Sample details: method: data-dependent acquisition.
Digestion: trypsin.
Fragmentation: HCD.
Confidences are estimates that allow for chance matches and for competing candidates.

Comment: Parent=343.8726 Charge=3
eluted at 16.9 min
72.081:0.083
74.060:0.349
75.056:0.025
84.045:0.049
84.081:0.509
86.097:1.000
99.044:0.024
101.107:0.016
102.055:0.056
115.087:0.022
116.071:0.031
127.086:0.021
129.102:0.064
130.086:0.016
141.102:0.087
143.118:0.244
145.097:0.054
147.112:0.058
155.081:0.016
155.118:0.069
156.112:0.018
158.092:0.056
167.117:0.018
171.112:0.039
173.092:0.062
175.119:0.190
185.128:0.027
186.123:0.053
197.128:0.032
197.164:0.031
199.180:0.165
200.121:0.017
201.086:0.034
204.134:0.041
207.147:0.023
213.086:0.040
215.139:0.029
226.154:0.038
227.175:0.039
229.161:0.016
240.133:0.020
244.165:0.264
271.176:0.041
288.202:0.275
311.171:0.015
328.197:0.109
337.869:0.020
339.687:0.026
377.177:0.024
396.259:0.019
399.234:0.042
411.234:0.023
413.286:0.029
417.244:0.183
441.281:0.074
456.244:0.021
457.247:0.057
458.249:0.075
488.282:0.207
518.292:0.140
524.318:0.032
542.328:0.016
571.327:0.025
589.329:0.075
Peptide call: (cam)-KAAITAEIR
Confidence: 60%
Alternatives: K(cam)AAITAEIR, 25%
Localization is not certain.
Fragment assignments (first sequence): 175.119 -> y1, 288.202 -> y2, 417.244 -> y3, 488.282 -> y4, 589.329 -> y5, 186.123 -> b1, 328.197 -> b3, 441.281 -> b4, 542.328 -> b5, 158.092 -> y1-17, 271.176 -> y2-17, 399.234 -> y3-18, 200.121 -> y3-18(2+), 240.133 -> b2-17, 311.171 -> b3-17, 524.318 -> b5-18, 413.286 -> a4, 337.869 -> prec-18(3+), 145.097 -> internal TA-28, 155.081 -> internal TA-18, 173.092 -> internal TA, 185.128 -> internal AI, 197.128 -> internal IT-18, 201.086 -> internal AE, 215.139 -> internal IT, 74.060 -> Imm-T, 84.045 -> Imm-E-18, 84.081 -> Imm-K-17, 86.097 -> Imm-L/I, 101.107 -> Imm-K, 102.055 -> Imm-E